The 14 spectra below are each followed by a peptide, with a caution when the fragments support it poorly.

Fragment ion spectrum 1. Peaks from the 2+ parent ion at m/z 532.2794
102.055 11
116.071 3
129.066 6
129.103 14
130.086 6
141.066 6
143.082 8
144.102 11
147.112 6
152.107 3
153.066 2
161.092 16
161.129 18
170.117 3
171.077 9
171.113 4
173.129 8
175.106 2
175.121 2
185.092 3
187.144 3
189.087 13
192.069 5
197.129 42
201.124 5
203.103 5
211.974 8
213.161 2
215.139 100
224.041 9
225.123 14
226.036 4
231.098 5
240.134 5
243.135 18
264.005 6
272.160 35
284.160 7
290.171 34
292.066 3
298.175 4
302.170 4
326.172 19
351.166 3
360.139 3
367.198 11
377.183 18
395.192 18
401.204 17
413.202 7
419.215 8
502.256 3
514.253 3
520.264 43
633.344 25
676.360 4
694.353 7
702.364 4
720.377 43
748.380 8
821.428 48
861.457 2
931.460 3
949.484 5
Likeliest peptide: ELTSLTEE(+14.02)K
Probability correct: 0.90
Theoretical neutral mass: 1062.5445 Da
Matched intensity: 68%
Precursor neutral mass: 1062.544 Da
Annotated peaks:
m/z 102.055: a1
m/z 129.103: y1-H2O
m/z 130.086: y1-NH3
m/z 147.112: y1
m/z 161.092: TS-CO internal
m/z 171.077: TS-H2O internal
m/z 173.129: SL-CO internal
m/z 189.087: TS internal
m/z 201.124: SL internal
m/z 203.103: TE-CO internal
m/z 215.139: a2
m/z 225.123: b2-H2O
m/z 231.098: TE internal
m/z 243.135: b2
m/z 272.160: y2-H2O
m/z 284.160: LTS-H2O internal
m/z 290.171: y2
m/z 302.170: LTS internal
m/z 326.172: b3-H2O
m/z 401.204: y3-H2O
m/z 413.202: b4-H2O
m/z 419.215: y3
m/z 502.256: y4-H2O
m/z 520.264: y4
m/z 633.344: y5
m/z 702.364: y6-H2O
m/z 720.377: y6
m/z 821.428: y7

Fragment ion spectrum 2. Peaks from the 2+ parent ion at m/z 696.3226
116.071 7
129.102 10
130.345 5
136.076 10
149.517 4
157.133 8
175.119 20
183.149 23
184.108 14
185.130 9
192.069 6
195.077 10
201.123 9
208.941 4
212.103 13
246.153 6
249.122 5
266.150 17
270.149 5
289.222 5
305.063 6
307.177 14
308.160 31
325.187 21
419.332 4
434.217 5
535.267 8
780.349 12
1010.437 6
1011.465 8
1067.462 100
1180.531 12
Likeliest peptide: NPIGSE(+14.02)NMTGMAR
Probability correct: 0.85
Theoretical neutral mass: 1390.6333 Da
Matched intensity: 62%
Precursor neutral mass: 1390.631 Da
Annotated peaks:
m/z 175.119: y1
m/z 184.108: a2
m/z 195.077: b2-NH3
m/z 212.103: b2
m/z 246.153: y2
m/z 307.177: b3-H2O
m/z 308.160: b3-NH3
m/z 325.187: b3
m/z 434.217: y4
m/z 535.267: y5
m/z 780.349: y7
m/z 1010.437: y9
m/z 1067.462: y10

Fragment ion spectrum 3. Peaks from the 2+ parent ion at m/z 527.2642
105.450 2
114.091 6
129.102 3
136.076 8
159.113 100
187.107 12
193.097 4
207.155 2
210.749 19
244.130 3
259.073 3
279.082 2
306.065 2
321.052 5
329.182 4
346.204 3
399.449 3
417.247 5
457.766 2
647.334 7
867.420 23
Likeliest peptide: SVGYTEAQAK
Probability correct: 0.99
Theoretical neutral mass: 1052.5138 Da
Matched intensity: 76%
Precursor neutral mass: 1052.514 Da
Annotated peaks:
m/z 129.102: y1-H2O
m/z 136.076: immonium Y
m/z 159.113: a2
m/z 187.107: b2
m/z 244.130: b3
m/z 329.182: y3-NH3
m/z 346.204: y3
m/z 417.247: y4
m/z 647.334: y6
m/z 867.420: y8

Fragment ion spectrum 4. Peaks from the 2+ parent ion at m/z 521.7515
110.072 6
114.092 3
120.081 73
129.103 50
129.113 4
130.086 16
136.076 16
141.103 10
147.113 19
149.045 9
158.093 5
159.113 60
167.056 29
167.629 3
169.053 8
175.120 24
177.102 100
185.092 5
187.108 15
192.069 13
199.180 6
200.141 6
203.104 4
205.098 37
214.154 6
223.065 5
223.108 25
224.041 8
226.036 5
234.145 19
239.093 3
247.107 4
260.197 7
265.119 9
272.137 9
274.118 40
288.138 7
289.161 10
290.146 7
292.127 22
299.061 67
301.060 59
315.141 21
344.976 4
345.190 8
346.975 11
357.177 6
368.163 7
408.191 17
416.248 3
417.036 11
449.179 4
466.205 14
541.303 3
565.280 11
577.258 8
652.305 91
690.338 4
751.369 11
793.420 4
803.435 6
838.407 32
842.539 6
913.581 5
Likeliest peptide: GFSVE(+14.02)NGYR
Probability correct: 0.85
Theoretical neutral mass: 1041.4880 Da
Matched intensity: 48%
Precursor neutral mass: 1041.488 Da
Annotated peaks:
m/z 120.081: immonium F
m/z 129.113: immonium R
m/z 136.076: immonium Y
m/z 158.093: y1-NH3
m/z 159.113: SV-CO internal
m/z 175.120: y1
m/z 177.102: a2
m/z 187.108: SV internal
m/z 205.098: b2
m/z 274.118: b3-H2O
m/z 292.127: b3
m/z 357.177: VE(+14.02)N internal
m/z 652.305: y5
m/z 751.369: y6
m/z 838.407: y7

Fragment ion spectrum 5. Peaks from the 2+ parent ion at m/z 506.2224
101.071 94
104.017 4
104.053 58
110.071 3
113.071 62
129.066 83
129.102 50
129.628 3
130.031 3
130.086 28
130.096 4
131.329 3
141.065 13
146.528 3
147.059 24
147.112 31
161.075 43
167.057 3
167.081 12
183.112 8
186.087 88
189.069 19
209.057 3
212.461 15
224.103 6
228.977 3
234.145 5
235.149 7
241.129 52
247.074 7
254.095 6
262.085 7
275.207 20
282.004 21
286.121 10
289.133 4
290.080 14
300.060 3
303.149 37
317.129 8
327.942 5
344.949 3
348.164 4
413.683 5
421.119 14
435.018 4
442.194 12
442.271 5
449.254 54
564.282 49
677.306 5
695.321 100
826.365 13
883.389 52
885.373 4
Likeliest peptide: GAGMMDC[+71.0371]KK
Probability correct: 0.90
Precursor neutral mass: 1010.430 Da
Annotated peaks:
m/z 101.071: a2
m/z 104.053: immonium M
m/z 129.066: b2
m/z 129.102: y1-H2O
m/z 130.086: y1-NH3
m/z 147.112: y1
m/z 161.075: GM-CO internal
m/z 186.087: b3
m/z 189.069: GM internal
m/z 247.074: MD internal
m/z 262.085: DC[+71.0371]-CO internal
m/z 275.207: y2
m/z 289.133: a4
m/z 290.080: DC[+71.0371] internal
m/z 303.149: C[+71.0371]K internal
m/z 317.129: b4
m/z 348.164: y5^2
m/z 413.683: y6^2
m/z 421.119: MDC[+71.0371] internal
m/z 442.194: y7^2
m/z 449.254: y3
m/z 564.282: y4
m/z 677.306: y5-H2O
m/z 695.321: y5
m/z 826.365: y6
m/z 883.389: y7

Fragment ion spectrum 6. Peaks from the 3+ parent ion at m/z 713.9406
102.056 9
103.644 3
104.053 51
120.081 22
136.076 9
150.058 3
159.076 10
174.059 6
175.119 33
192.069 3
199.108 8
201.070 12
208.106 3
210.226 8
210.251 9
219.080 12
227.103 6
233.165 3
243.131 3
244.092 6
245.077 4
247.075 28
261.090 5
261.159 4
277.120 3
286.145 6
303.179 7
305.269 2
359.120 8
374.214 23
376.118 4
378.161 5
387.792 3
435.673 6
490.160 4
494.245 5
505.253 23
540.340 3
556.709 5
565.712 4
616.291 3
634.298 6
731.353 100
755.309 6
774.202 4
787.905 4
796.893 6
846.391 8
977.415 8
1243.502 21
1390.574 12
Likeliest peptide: MDENMEFLEMDPEMAQR, carrying an aluminium ion in place of three protons (+23.958 Da) at an undetermined site
Probability correct: 0.90
Precursor neutral mass: 2138.800 Da
Annotated peaks:
m/z 102.056: immonium E
m/z 104.053: immonium M
m/z 120.081: immonium F
m/z 175.119: y1
m/z 199.108: PE-CO internal
m/z 219.080: a2
m/z 227.103: PE internal
m/z 233.165: FL-CO internal
m/z 244.092: EN internal
m/z 245.077: DE internal
m/z 247.075: b2
m/z 261.090: ME internal
m/z 261.159: FL internal
m/z 277.120: EF internal
m/z 303.179: y2
m/z 359.120: DEN internal
m/z 374.214: y3
m/z 376.118: b3
m/z 490.160: b4
m/z 505.253: y4
m/z 556.709: y9-H2O^2
m/z 565.712: y9^2
m/z 616.291: y5-H2O
m/z 634.298: y5
m/z 731.353: y6
m/z 977.415: y8
m/z 1243.502: y10
m/z 1390.574: y11

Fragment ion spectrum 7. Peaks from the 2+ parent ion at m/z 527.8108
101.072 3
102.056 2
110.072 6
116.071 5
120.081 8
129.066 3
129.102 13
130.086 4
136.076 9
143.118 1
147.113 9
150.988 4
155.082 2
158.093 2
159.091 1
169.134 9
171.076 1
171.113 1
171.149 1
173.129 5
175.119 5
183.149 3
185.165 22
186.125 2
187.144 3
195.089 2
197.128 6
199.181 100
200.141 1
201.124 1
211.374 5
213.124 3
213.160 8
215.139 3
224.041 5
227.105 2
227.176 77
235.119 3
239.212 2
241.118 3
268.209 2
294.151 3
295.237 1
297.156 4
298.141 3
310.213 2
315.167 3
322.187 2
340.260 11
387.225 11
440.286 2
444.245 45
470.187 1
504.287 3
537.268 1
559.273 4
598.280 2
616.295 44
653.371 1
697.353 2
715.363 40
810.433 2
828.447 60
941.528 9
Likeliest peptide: LLLVGDGPE(+14.02)K
Probability correct: 0.90
Theoretical neutral mass: 1053.6070 Da
Matched intensity: 79%
Precursor neutral mass: 1053.607 Da
Annotated peaks:
m/z 129.102: y1-H2O
m/z 130.086: y1-NH3
m/z 147.113: y1
m/z 155.082: GP internal
m/z 185.165: LV-CO internal
m/z 199.181: a2
m/z 213.124: PE(+14.02)-CO internal
m/z 213.160: LV internal
m/z 227.176: b2
m/z 241.118: PE(+14.02) internal
m/z 298.141: GPE(+14.02) internal
m/z 340.260: b3
m/z 387.225: y3
m/z 444.245: y4
m/z 559.273: y5
m/z 598.280: y6-H2O
m/z 616.295: y6
m/z 697.353: y7-H2O
m/z 715.363: y7
m/z 810.433: y8-H2O
m/z 828.447: y8
m/z 941.528: y9

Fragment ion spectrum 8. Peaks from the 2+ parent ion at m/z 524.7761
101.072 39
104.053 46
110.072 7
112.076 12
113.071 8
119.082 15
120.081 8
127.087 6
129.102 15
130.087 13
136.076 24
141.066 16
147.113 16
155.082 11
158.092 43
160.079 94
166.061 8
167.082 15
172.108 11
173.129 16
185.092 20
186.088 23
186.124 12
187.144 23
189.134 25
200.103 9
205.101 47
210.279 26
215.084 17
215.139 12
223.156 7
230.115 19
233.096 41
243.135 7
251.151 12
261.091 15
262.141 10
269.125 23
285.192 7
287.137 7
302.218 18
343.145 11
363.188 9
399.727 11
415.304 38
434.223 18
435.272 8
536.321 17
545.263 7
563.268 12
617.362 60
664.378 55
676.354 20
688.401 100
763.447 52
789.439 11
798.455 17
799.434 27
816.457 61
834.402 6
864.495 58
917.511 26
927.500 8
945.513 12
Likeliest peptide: MTQASDIIR(+14.02)
Probability correct: 0.90
Theoretical neutral mass: 1047.5383 Da
Matched intensity: 44%
Precursor neutral mass: 1047.538 Da
Annotated peaks:
m/z 101.072: immonium Q
m/z 104.053: immonium M
m/z 172.108: y1-NH3
m/z 189.134: y1
m/z 205.101: a2
m/z 215.084: b2-H2O
m/z 233.096: b2
m/z 269.125: QAS-H2O internal
m/z 285.192: y2-NH3
m/z 287.137: QAS internal
m/z 302.218: y2
m/z 343.145: b3-H2O
m/z 399.727: y7-H2O^2
m/z 415.304: y3
m/z 617.362: y5
m/z 688.401: y6
m/z 798.455: y7-H2O
m/z 799.434: y7-NH3
m/z 816.457: y7
m/z 917.511: y8

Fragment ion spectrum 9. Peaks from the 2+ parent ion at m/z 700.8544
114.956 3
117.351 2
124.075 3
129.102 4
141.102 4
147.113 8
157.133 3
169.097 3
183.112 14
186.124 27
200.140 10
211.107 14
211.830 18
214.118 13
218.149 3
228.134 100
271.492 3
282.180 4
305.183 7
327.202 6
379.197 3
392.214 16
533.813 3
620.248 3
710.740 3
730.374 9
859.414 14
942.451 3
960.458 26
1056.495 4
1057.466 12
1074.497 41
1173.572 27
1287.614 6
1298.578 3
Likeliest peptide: INVNTEN(-17.03)QISSAK
Probability correct: 0.60
Other contenders: INVNTENQ(-17.03)ISSAK [0.10]
Precursor neutral mass: 1399.694 Da
Annotated peaks, assuming the first:
m/z 129.102: y1-H2O
m/z 147.113: y1
m/z 186.124: NV-CO internal
m/z 200.140: a2
m/z 211.107: b2-NH3
m/z 214.118: NV internal
m/z 218.149: y2
m/z 228.134: b2
m/z 305.183: y3
m/z 327.202: b3
m/z 392.214: y4
m/z 730.374: y7
m/z 859.414: y8
m/z 942.451: y9-H2O
m/z 960.458: y9
m/z 1056.495: y10-H2O
m/z 1057.466: y10-NH3
m/z 1074.497: y10
m/z 1173.572: y11
m/z 1287.614: y12

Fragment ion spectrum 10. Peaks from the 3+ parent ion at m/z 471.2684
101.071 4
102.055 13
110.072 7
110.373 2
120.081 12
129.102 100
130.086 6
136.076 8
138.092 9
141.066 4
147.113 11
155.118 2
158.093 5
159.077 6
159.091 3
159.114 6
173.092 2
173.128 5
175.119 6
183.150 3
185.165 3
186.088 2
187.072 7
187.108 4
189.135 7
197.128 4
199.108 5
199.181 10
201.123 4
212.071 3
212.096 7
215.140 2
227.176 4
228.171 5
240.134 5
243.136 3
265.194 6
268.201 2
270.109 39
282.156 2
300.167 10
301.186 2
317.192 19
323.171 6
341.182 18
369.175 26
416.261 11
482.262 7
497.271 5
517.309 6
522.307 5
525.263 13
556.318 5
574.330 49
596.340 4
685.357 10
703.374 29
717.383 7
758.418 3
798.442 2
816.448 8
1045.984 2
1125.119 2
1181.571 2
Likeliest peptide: VKPGDVLEGTVQR(+14.02)
Probability correct: 0.80
Precursor neutral mass: 1410.783 Da
Annotated peaks:
m/z 101.071: immonium Q
m/z 102.055: immonium E
m/z 189.135: y1
m/z 228.171: b2
m/z 240.134: b5-H2O^2
m/z 270.109: PGD internal
m/z 300.167: y2-NH3
m/z 317.192: y2
m/z 369.175: PGDV internal
m/z 416.261: y3
m/z 482.262: PGDVL internal
m/z 497.271: b5
m/z 517.309: y4
m/z 556.318: y5-H2O
m/z 574.330: y5
m/z 596.340: b6
m/z 685.357: y6-H2O
m/z 703.374: y6
m/z 798.442: y7-H2O

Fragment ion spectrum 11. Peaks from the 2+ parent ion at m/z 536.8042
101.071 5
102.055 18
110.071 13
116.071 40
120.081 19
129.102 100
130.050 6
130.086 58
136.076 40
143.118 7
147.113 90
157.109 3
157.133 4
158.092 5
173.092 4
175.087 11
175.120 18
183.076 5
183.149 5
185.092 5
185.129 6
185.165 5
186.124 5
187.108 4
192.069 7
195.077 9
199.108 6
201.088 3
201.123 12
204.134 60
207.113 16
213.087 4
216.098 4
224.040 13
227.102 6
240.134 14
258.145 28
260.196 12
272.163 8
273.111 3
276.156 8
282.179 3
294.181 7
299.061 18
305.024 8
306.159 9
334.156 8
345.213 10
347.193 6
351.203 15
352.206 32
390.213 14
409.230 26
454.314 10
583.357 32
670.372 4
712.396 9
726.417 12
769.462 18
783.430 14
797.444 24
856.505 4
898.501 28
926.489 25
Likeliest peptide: RALIEE(+14.02)AEK
Probability correct: 0.85
Theoretical neutral mass: 1071.5924 Da
Matched intensity: 44%
Precursor neutral mass: 1071.594 Da
Annotated peaks:
m/z 102.055: immonium E
m/z 129.102: y1-H2O
m/z 130.086: y1-NH3
m/z 147.113: y1
m/z 258.145: y2-H2O
m/z 276.156: y2
m/z 347.193: y3
m/z 454.314: b4
m/z 583.357: b5
m/z 726.417: b6
m/z 769.462: a7
m/z 797.444: b7
m/z 898.501: a8
m/z 926.489: b8

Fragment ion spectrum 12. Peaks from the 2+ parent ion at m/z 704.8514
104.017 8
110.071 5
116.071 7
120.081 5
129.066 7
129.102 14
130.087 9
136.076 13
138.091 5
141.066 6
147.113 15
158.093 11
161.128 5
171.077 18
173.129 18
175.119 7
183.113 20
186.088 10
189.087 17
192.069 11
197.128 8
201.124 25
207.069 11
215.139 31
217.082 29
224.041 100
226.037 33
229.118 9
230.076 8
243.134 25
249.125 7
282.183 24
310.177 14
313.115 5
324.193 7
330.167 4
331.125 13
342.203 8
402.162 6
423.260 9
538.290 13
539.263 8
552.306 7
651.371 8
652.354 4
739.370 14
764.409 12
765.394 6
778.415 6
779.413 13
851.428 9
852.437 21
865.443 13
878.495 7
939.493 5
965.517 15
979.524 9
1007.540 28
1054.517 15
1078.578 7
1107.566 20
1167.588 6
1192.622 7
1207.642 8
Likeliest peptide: no peptide assigned
Precursor neutral mass: 1407.688 Da

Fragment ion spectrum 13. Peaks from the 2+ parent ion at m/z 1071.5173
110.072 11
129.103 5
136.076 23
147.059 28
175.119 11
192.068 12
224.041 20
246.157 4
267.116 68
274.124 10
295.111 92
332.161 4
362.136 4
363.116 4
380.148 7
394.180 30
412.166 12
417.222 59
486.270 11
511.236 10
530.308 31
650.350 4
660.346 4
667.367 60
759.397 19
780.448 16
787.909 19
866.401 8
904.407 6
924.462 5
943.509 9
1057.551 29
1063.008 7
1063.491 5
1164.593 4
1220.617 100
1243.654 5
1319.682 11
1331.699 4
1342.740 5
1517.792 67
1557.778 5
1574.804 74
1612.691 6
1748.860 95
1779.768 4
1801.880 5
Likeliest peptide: MYVC[+71.0371]GPTVYNYIHIGNAR
Probability correct: 0.90
Precursor neutral mass: 2141.020 Da
Annotated peaks:
m/z 110.072: immonium H
m/z 136.076: immonium Y
m/z 175.119: y1
m/z 246.157: y2
m/z 267.116: a2
m/z 274.124: VC[+71.0371] internal
m/z 295.111: b2
m/z 394.180: b3
m/z 417.222: y4
m/z 530.308: y5
m/z 660.346: y11^2
m/z 667.367: y6
m/z 759.397: y13^2
m/z 780.448: y7
m/z 787.909: y14^2
m/z 904.407: b8-H2O
m/z 924.462: y16^2
m/z 943.509: y8
m/z 1057.551: y9
m/z 1063.008: precursor-NH3^2
m/z 1220.617: y10
m/z 1319.682: y11
m/z 1517.792: y13
m/z 1557.778: y14-NH3
m/z 1574.804: y14
m/z 1748.860: y15

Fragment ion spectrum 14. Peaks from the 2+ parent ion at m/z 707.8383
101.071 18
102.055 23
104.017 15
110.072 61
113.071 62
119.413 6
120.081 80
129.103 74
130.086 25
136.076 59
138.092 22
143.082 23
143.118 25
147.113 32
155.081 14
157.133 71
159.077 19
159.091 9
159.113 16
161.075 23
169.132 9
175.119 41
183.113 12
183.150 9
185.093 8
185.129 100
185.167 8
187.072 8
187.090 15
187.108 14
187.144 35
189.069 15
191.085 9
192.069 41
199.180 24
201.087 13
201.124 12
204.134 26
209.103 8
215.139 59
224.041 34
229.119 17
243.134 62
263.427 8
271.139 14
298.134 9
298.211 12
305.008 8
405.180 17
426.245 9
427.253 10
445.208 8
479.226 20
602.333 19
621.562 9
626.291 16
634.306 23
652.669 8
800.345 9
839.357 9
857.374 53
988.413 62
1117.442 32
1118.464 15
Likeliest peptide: LAIEMGSSFGW(+31.99)GK
Probability correct: 0.90
Theoretical neutral mass: 1413.6599 Da
Matched intensity: 43%
Precursor neutral mass: 1413.662 Da
Annotated peaks:
m/z 102.055: immonium E
m/z 120.081: immonium F
m/z 129.103: y1-H2O
m/z 130.086: y1-NH3
m/z 147.113: y1
m/z 157.133: a2
m/z 159.091: immonium W
m/z 185.129: b2
m/z 187.108: y2-NH3
m/z 204.134: y2
m/z 298.211: b3
m/z 405.180: y3-NH3
m/z 427.253: b4
m/z 445.208: AIEM internal
m/z 479.226: y4
m/z 626.291: y5
m/z 800.345: y7
m/z 839.357: y8-H2O
m/z 857.374: y8
m/z 988.413: y9
m/z 1117.442: y10

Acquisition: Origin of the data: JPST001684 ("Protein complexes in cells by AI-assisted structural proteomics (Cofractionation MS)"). Source species: Bacillus subtilis subsp. subtilis str. 168. The protease used was trypsin. MS used: Q Exactive.